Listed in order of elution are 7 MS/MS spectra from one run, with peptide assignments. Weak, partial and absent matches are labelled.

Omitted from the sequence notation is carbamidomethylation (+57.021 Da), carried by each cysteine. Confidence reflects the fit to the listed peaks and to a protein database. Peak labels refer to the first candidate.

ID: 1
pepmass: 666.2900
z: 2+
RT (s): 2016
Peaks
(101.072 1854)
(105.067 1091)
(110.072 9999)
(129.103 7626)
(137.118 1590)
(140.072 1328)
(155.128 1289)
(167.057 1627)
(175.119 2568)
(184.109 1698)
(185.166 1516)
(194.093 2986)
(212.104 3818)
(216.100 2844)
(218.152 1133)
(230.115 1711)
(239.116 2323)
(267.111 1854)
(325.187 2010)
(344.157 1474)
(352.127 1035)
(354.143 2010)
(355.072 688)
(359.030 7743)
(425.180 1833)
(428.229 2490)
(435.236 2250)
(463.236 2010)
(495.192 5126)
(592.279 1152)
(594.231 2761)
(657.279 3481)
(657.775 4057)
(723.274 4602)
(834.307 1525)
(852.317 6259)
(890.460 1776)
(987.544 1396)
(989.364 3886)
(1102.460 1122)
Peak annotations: 175.119: y1 +R; 594.231: y5; 723.274: y6 +E; 852.317: y7 +E; 495.192: y8++ +H; 1102.460: y9 +I; 230.115: b2 +QT; 834.307: y7-H2O; 212.104: b2-H2O; 325.187: b3-H2O; 463.236: b4-NH3; 592.279: b5-NH3; 101.072: a1; 657.279: precursor-H2O++; 657.775: precursor-NH3++; 239.116: HE-CO internal; 267.111: HE internal; 110.072: imm(H)
Assignment: QTIHEEGCN[+0.9840]SR
Match probability: 0.99
Theoretical neutral mass: 1330.5572 Da
Mass error: +6.2 ppm

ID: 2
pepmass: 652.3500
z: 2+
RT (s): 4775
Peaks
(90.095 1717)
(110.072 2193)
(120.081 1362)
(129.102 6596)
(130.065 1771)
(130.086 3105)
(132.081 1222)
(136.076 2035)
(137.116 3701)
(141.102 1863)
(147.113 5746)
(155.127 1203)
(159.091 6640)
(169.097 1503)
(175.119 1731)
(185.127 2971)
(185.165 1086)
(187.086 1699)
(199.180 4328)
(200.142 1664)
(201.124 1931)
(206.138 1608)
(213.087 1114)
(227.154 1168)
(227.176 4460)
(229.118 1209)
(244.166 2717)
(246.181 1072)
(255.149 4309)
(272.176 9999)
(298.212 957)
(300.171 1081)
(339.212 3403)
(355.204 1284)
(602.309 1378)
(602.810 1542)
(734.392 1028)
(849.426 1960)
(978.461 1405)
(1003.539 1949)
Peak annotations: 147.113: y1 +K; 246.181: y2 +V; 1003.539: y9; 300.171: b2 +WI; 129.102: y1-H2O; 130.086: y1-NH3; 272.176: a2; 159.091: imm(W)
Assignment: WISQDKEVAVK isolated at M+1
Match probability: 0.80
Next best: WISQ[+0.9840]DKEVAVK (prob. 0.10)

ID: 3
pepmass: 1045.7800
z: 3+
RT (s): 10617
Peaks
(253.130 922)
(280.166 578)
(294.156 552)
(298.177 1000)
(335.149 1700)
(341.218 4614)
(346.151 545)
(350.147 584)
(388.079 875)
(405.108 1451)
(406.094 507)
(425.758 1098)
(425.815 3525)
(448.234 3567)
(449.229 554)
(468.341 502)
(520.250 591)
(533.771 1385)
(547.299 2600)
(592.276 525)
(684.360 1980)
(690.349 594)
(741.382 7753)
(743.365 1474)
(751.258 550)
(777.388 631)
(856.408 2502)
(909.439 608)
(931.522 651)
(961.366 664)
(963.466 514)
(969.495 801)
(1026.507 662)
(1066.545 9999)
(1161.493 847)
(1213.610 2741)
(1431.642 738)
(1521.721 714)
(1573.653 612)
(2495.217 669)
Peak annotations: 335.149: y2 +CR; 448.234: y3 +L; 547.299: y4 +V; 684.360: y5 +H; 741.382: y6 +G; 856.408: y7 +D; 969.495: y8 +L; 1066.545: y9 +P; 533.771: y9++; 1213.610: y10 +F; 405.108: b3 +CED; 280.166: PLS-H2O internal; 294.156: GHV internal; 298.177: PLS internal; 520.250: PLDGH internal
Assignment: CEDCGKPLSIEADDN[+0.9840]GCFPLDGHVLCR
Match probability: 0.80
Next best: CEDCGKPLSIEADDNGCFPLDGHVLCR isolated at M+1 (prob. 0.10)

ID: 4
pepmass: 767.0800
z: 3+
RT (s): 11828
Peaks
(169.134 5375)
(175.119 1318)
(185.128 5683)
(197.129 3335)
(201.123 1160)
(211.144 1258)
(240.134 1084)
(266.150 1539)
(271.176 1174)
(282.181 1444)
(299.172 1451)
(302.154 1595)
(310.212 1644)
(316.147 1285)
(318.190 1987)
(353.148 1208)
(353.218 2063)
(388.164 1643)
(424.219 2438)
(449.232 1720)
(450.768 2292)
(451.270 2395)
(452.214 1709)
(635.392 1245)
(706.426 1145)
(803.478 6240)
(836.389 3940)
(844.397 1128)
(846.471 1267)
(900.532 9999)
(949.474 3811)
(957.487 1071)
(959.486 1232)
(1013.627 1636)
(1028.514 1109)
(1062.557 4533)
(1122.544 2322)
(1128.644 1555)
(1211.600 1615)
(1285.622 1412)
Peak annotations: 175.119: y1 +R; 451.270: y3 +LY; 635.392: y5 +AL; 706.426: y6 +A; 803.478: y7 +P; 900.532: y8 +P; 450.768: y8++; 1013.627: y9 +L; 1128.644: y10 +D; 185.128: b2 +IA; 1285.622: b12; 1062.557: b20++; 353.218: b4-H2O; 201.123: SI internal; 211.144: LP internal; 240.134: PAA internal; 266.150: PPA internal
Assignment: IAVSIEDEANKDLPPAALLYR isolated at M+1
Match probability: 0.65
Next best: IAVSIEDEAN[+0.9840]KDLPPAALLYR (prob. 0.25)

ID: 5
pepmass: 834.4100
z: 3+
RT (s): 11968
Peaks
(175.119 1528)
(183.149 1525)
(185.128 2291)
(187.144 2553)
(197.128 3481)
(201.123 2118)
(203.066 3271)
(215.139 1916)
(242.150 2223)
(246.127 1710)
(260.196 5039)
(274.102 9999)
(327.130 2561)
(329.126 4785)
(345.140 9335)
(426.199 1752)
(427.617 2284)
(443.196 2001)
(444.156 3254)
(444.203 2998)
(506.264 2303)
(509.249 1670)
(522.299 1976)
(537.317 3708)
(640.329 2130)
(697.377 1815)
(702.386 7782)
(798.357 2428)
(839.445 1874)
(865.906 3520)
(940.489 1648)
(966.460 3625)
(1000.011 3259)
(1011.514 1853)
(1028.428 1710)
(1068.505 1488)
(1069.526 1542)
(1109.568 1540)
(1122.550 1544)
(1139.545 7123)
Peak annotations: 260.196: y2 +LK; 506.264: y4 +MD; 702.386: y6 +PV; 839.445: y7 +H; 940.489: y8 +T; 1011.514: y9 +A; 865.906: y15++; 203.066: b2 +SD; 274.102: b3 +A; 345.140: b4 +A; 444.203: b5 +V; 1122.550: y10-H2O; 327.130: b4-H2O; 426.199: b5-H2O; 640.329: b7-H2O; 187.144: LT-CO internal; 197.128: PV internal; 215.139: LT internal; 242.150: AAV internal; 329.126: PAC internal; 443.196: PVMD internal; 444.156: PACD internal
Assignment: SDAAVLTIPACDFQ[+0.9840]ATHPVMDLK
Match probability: 0.60
Next best: SDAAVLTIPACDFQATHPVMDLK isolated at M+1 (prob. 0.40)

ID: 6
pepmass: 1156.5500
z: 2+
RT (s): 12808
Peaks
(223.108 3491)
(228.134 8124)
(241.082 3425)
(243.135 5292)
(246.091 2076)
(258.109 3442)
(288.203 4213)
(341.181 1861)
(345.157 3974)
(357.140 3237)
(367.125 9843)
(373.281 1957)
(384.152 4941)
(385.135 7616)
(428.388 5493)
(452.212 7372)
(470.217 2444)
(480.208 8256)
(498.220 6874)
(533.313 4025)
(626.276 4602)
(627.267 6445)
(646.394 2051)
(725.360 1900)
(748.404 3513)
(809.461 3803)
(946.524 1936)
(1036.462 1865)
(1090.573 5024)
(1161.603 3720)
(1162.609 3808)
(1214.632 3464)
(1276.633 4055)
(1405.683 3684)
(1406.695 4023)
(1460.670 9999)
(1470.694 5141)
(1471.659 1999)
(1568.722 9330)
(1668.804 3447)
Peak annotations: 373.281: y3 +LLK; 533.313: y4 +C; 646.394: y5 +L; 809.461: y6 +Y; 946.524: y7 +H; 1090.573: y9 +GS; 1161.603: y10 +A; 1276.633: y11 +D; 1405.683: y12 +E; 258.109: b2 +QE; 241.082: b2-NH3; 384.152: b4-H2O; 385.135: b4-NH3; 498.220: b5-NH3; 626.276: b6-H2O; 627.267: b6-NH3; 243.135: IE internal; 1162.609: y10 13C; 1406.695: y12 13C
Assignment: QEGSIEVYEDAGSHYLCLLK isolated at M+1
Match probability: 0.90
Theoretical neutral mass: 2310.0838 Da

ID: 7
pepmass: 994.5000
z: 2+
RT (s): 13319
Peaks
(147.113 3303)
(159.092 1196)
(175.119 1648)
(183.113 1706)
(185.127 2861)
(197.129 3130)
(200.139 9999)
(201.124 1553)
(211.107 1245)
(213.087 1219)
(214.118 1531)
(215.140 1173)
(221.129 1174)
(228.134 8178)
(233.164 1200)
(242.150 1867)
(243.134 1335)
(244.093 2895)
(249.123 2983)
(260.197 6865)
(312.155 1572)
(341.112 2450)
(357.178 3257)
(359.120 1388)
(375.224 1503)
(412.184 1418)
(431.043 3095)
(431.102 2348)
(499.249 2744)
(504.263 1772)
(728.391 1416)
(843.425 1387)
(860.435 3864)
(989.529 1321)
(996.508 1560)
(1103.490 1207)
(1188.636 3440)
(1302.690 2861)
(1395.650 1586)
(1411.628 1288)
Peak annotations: 147.113: y1 +K; 260.197: y2 +L; 375.224: y3 +D; 504.263: y4 +E; 860.435: y7 +DQL; 1188.636: y10 +SLK; 1302.690: y11 +N; 228.134: b2 +NL; 357.178: b3 +E; 211.107: b2-NH3; 200.139: a2; 183.113: SL-H2O internal; 201.124: SL internal; 214.118: VN internal; 215.140: LE-CO internal; 242.150: QL internal; 243.134: LE internal; 244.093: EN internal; 359.120: END internal
Assignment: NLENDVNSLKDQLEDLK isolated at M+1
Match probability: 0.70
Next best: NLEN[+0.9840]DVNSLKDQLEDLK (prob. 0.20)

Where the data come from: The specimen is from Homo sapiens. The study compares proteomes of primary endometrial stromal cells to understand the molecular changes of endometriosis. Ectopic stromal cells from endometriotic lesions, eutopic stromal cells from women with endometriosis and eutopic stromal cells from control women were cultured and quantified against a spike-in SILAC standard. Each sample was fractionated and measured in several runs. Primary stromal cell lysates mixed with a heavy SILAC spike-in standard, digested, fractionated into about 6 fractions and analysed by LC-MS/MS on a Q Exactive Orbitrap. Experimental condition: material: eutopic endometrial stromal cells; method: SILAC spike-in standard, Q Exactive LC-MS/MS. Proteolytic enzyme: trypsin. How were the ions fragmented? By HCD.